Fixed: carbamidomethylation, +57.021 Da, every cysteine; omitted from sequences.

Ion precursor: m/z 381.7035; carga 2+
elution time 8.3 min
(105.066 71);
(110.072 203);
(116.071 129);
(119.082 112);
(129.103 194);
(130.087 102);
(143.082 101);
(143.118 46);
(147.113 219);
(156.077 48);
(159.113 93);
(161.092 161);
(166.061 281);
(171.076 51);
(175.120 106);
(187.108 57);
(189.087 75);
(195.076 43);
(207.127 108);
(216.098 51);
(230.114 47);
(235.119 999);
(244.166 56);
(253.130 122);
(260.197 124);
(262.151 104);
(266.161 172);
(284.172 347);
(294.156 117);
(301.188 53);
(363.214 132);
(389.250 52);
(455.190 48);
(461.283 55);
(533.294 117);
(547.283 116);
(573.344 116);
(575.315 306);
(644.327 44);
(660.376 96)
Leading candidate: TQGTDLK (good)
Mods: none
Error: +0.7 ppm
Share of listed intensity explained: 15%
Bonds covered: 3 of 6
Observed mass: 761.392 Da
Ions assigned: 129.103 -> y1-H2O | 130.087 -> y1-NH3 | 147.113 -> y1 | 230.114 -> b2 | 260.197 -> y2 | 533.294 -> y5 | 644.327 -> y6-NH3

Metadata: This one is from Homo sapiens. Experimental condition: run type: pooled QC; method: Q Exactive HF-X, label-free data-dependent acquisition, unfractionated. Proteolytic enzyme: trypsin. The data were collected using HCD fragmentation.